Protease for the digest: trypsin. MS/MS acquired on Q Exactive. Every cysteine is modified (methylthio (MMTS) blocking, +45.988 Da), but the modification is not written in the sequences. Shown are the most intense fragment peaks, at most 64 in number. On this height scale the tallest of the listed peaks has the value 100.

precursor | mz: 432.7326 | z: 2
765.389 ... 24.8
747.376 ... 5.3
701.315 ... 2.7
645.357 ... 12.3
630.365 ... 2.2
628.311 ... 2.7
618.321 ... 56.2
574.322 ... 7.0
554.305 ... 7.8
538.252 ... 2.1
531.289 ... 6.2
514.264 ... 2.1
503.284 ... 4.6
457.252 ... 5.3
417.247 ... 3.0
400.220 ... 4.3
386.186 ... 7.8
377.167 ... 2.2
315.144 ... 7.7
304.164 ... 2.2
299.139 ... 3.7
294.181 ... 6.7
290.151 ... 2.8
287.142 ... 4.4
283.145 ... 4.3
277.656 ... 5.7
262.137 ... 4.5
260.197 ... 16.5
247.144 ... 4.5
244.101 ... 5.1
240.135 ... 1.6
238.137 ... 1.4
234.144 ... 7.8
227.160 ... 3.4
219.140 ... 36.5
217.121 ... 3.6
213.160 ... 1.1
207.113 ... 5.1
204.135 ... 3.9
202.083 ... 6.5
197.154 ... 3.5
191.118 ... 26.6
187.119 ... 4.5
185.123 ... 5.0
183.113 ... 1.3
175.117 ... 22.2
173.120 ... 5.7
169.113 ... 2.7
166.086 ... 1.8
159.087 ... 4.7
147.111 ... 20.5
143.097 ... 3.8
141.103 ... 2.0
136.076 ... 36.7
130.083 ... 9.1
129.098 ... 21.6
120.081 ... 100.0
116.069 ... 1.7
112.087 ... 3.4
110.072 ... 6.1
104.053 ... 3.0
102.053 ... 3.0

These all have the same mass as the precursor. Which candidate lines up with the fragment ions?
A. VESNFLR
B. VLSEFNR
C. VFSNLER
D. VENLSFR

The answer is C. Count of matched b and y ions: 2 for A, 4 for B, 7 for C and 2 for D.

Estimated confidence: 99%
Assigned peaks:
  112.09 imm(R-NH3)
  120.08 imm(F)
  175.12 y1+
  247.14 b2+
  304.16 y2+
  400.22 y3-NH3+
  417.25 y3+
  514.26 y4-NH3+
  531.29 y4+
  618.32 y5+
  747.38 y6-H2O+
  765.39 y6+